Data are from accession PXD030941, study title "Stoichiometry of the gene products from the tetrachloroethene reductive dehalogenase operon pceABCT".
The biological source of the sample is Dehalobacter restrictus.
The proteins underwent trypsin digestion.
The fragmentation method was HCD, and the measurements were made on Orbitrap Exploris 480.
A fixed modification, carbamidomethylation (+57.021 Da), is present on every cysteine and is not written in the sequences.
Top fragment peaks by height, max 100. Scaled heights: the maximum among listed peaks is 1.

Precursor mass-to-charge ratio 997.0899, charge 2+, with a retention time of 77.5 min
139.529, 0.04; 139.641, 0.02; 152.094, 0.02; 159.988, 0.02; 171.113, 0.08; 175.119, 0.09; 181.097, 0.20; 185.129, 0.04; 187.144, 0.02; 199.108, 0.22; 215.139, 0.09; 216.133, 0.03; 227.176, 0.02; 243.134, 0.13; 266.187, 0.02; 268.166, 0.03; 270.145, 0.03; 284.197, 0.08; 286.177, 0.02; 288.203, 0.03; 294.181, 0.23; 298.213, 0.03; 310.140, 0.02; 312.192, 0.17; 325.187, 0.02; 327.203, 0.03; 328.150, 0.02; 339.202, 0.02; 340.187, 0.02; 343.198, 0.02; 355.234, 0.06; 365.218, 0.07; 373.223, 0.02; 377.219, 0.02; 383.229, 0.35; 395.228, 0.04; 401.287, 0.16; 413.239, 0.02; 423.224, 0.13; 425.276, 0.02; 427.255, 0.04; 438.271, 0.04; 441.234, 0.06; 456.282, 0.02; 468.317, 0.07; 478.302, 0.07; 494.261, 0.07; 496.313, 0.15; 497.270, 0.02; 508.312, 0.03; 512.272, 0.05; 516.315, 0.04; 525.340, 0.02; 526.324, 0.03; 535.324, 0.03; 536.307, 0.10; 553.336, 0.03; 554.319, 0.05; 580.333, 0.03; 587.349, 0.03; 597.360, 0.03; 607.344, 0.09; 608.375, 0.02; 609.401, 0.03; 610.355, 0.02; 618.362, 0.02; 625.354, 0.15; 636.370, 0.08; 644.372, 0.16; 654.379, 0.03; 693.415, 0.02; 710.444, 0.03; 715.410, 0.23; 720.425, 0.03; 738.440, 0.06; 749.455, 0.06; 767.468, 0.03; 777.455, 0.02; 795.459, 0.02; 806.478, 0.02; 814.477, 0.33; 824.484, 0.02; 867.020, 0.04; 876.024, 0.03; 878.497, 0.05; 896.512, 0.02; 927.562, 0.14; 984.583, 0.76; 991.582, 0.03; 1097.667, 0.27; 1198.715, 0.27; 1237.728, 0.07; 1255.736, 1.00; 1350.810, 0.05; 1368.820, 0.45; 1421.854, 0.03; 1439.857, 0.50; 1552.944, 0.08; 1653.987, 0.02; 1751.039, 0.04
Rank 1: LEPTIALGTLGIVAGADILR
Reliability: almost certain, 99%
Also possible: none found
Modified residues: none
Calculated mass: 1992.1619 Da
Matched intensity: 84%
Backbone bonds with an ion: 18 of 19
Source protein: Dihydropteroate synthase (folP, A0A857DDS3)
Protein positions: 359-378
Residues whose order the peaks leave open: L1-E2
Interpreted peaks: 171.113 int(LG); 175.119 y1; 181.097 int(PT-18); 185.129 int(IA); 199.108 int(PT); 215.139 a2; 227.176 int(IL); 243.134 b2; 268.166 int(TIA-18); 284.197 int(LGI); 286.177 int(TIA); 288.203 y2; 298.213 int(IAL); 310.140 int(EPT-18); 312.192 a3; 328.150 int(EPT); 340.187 b3; 343.198 int(ALGT); 355.234 int(IALG); 383.229 int(PTIA); 401.287 y3; 413.239 a4; 423.224 b4-18; 441.234 b4; 496.313 int(PTIAL); 516.315 y4; 526.324 a5; 536.307 b5-18; 553.336 int(PTIALG); 554.319 b5; 587.349 y5; 597.360 a6; 607.344 b6-18; 625.354 b6; 644.372 y6; 710.444 a7; 715.410 y7; 720.425 y15^2; 738.440 b7; 767.468 a8; 777.455 b8-18; 795.459 b8; 814.477 y8; 867.020 y18-18^2; 876.024 y18^2; 878.497 b9-18; 896.512 b9; 927.562 y9; 984.583 y10; 991.582 b10-18; 1097.667 y11; 1198.715 y12; 1237.728 y13-18; 1255.736 y13; 1350.810 y14-18; 1368.820 y14; 1421.854 y15-18; 1439.857 y15; 1552.944 y16; 1653.987 y17; 1751.039 y18